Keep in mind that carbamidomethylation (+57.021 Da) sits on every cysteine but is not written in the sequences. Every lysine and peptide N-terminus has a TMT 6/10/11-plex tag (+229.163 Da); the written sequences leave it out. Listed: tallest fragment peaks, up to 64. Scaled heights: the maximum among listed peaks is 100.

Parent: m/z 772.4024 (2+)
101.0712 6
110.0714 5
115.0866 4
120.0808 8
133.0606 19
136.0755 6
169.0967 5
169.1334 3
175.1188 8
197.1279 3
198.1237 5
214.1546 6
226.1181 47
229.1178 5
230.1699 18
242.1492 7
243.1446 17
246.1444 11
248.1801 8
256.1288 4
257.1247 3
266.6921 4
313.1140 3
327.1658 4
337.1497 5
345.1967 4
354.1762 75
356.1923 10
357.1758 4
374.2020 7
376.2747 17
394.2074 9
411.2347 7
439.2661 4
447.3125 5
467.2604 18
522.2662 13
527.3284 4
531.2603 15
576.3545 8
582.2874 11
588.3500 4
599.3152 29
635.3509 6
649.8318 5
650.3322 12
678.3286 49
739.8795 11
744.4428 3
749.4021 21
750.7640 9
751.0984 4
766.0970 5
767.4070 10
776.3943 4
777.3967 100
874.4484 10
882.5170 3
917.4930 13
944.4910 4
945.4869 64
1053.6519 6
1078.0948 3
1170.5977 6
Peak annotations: 133.0606 = y1, 246.1444 = y2, 374.2020 = y3, 599.3152 = y5, 767.4070 = y7, 345.1967 = b1, 531.2603 = b3, 678.3286 = b4, 777.3967 = b5, 874.4484 = b6, 945.4869 = b7, 1170.5977 = b9, 229.1178 = y2-NH3, 356.1923 = y3-H2O, 357.1758 = y3-NH3, 582.2874 = y5-NH3, 650.3322 = a4, 749.4021 = a5, 917.4930 = a7, 169.0967 = int(PA), 169.1334 = int(VP-CO), 197.1279 = int(VP), 198.1237 = int(PQ-CO), 214.1546 = int(QL-CO), 226.1181 = int(PQ), 242.1492 = int(QL), 257.1247 = int(QQ), 354.1762 = int(PQQ), 394.2074 = int(PAPQ), 467.2604 = int(PQQL), 522.2662 = int(PAPQQ), 635.3509 = int(PAPQQL), 101.0712 = Imm-Q, 120.0808 = Imm-F, 230.1699 = cleaved tag
Proposed sequence: DGEFVPAPQQLN
Reliability: secure, 99%
Could also be: -
Modifications: only the fixed ones
Elemental formula: C66[13C]4H107N16[15N]O22
Error: +1.4 ppm
Bond coverage: 9 of 11
Order not fixed by the main ion series: G2-E3, P8-Q9

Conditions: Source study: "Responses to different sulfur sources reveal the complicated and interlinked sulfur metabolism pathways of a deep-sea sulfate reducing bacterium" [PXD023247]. Material from Oceanidesulfovibrio marinus was analysed. Conditions of this sample: run type: fraction series; strain: CS1; material: cells. Proteins were subjected to digestion with trypsin. Note that the data were acquired on Q Exactive Plus with HCD fragmentation.